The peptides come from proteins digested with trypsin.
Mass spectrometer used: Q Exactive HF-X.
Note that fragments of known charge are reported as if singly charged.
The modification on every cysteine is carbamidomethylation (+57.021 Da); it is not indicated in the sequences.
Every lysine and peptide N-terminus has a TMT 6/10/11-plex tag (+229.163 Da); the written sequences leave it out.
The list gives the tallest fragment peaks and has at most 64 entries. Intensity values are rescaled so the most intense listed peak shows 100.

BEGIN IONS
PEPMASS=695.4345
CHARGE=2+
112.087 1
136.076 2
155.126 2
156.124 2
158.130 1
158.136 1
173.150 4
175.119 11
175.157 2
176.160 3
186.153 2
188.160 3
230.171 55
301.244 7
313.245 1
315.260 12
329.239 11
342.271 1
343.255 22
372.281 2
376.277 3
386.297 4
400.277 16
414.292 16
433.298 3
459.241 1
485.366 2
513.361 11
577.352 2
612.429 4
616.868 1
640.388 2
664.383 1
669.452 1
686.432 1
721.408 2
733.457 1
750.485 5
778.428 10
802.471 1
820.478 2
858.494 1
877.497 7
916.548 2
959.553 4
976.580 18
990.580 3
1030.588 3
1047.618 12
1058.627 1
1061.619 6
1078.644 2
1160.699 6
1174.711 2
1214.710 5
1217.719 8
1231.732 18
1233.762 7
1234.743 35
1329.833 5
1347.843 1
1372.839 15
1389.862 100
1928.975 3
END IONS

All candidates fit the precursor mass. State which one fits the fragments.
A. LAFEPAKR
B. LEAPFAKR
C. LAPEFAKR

C, namely LAPEFAKR.

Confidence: near certain
Identified fragments:
mz,ion
175.12,y_1 +R
750.49,y_4 +FAK
976.58,y_6 +PE
1047.62,y_7 +A
343.26,b_1 +L
414.29,b_2 +A
640.39,b_4 +PE
858.49,b_6 +FA
733.46,y_4-NH3
959.55,y_6-NH3
1030.59,y_7-NH3
315.26,a_1
386.30,a_2
686.43,precursor-H2O(2+)
1389.86,precursor
802.47,int. PEFAK
112.09,imm. R-NH3
230.17,tag ion